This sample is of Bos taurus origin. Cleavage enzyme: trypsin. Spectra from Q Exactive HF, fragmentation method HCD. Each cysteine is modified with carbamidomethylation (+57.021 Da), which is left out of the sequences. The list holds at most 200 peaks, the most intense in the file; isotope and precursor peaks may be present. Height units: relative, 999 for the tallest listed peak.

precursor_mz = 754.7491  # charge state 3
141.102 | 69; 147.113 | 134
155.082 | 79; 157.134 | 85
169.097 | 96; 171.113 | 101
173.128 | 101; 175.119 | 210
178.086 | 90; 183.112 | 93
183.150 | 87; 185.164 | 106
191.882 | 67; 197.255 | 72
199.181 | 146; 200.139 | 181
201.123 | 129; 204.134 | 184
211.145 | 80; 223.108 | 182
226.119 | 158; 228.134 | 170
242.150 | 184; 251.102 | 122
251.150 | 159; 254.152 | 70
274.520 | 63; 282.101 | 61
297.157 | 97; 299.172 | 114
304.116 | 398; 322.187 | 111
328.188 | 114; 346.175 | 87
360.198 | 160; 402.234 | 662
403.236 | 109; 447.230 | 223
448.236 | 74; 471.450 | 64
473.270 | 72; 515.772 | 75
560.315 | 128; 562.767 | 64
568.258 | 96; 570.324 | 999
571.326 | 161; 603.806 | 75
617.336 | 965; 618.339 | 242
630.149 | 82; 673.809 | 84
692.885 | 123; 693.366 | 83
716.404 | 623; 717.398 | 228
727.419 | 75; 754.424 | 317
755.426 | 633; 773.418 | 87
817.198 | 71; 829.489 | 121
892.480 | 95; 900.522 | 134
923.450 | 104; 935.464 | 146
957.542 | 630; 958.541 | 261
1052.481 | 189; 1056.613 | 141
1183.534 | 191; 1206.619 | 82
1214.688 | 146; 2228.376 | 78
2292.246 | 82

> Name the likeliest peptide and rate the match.
- LHGTVGGAQNLSAVGALVGLSNAR | 0.99

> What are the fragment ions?
ion	m/z
y1	175.119
internal-AVG	228.134
internal-GAL	242.150
b2	251.150
internal-AVGA	299.172
y3	360.198
y4	447.230
y4 iso1	448.236
b11-H2O(2+)	515.772
y5	560.315
y6	617.336
y6 iso1	618.339
b8	693.366
y7	716.404
y8	829.489
y9	900.522
b10	935.464
y10	957.542
y10 iso1	958.541
y11	1056.613
b13	1206.619
y13	1214.688

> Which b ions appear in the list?
b2, b8, b10 and b13.

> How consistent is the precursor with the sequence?
The calculated value is m/z 754.7486, and the resulting error is +0.6 ppm.

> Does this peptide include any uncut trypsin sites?
There are none.

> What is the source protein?
Proline, glutamate and leucine rich protein 1 (PELP1, E1BDV5), residues 176 to 199.